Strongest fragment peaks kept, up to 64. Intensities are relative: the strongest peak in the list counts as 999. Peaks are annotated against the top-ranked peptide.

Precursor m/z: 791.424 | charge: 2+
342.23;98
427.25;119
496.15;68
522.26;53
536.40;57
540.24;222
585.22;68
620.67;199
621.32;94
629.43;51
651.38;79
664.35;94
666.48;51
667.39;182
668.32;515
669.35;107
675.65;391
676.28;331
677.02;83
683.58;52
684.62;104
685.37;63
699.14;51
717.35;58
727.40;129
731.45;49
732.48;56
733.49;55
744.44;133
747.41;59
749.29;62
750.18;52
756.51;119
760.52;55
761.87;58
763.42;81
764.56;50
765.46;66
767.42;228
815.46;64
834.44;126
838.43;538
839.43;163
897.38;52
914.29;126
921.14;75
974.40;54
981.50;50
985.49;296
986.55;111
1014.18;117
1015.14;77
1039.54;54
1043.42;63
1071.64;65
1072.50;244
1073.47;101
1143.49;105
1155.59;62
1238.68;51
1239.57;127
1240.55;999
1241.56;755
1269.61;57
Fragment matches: 427.25 -> y4+, 540.24 -> y5+ +L, 668.32 -> y6+ +Q, 767.42 -> y7+ +V, 838.43 -> y8+ +A, 985.49 -> y9+ +F, 1072.50 -> y10+ +S, 1143.49 -> y11+ +A, 1240.55 -> y12+ +P, 621.32 -> y12++, 342.23 -> b3+ +VNQ, 744.44 -> b7+, 815.46 -> b8+ +A, 914.29 -> b9+ +V, 1155.59 -> b11+ +QL, 1269.61 -> b12+ +N, 522.26 -> y5-H2O+, 651.38 -> y6-NH3+, 897.38 -> b9-NH3+, 669.35 -> y6+ 13C, 839.43 -> y8+ 13C, 986.55 -> y9+ 13C, 1073.47 -> y10+ 13C, 1241.56 -> y12+ 13C
Candidates:
  VNQPASFAVQLNGAR[+10.0083] (99%)
Molecular formula: C62[13C]6H110N18[15N]4O21 | Calculated mass: 1580.8299 Da | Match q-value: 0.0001 | Protein match: Filamin-C (FLNC, Q14315) | Organism: Homo sapiens | Order taken from the database: V1-Q3, G13-R15

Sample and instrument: The sample material stems from Homo sapiens. SILAC-labelled (light/medium/heavy) RPE-1 cells lysed in NP40 buffer; GFP nanotrap immunoisolation; pooled beads eluted in LDS buffer; SDS-PAGE separation; LC-MS/MS on LTQ Orbitrap Velos. Sample conditions: strain: RPE-1; material: cell lysate; extract: GFP nanotrap immunoprecipitation; silac channels: GFP (light), GFP-SNX3 (medium), GFP-SNX12 (heavy). The proteins underwent trypsin digestion. Spectra were acquired by CID fragmentation; the instrument was LTQ Orbitrap Velos. MS2 resolution: low (0.5 m/z tolerance).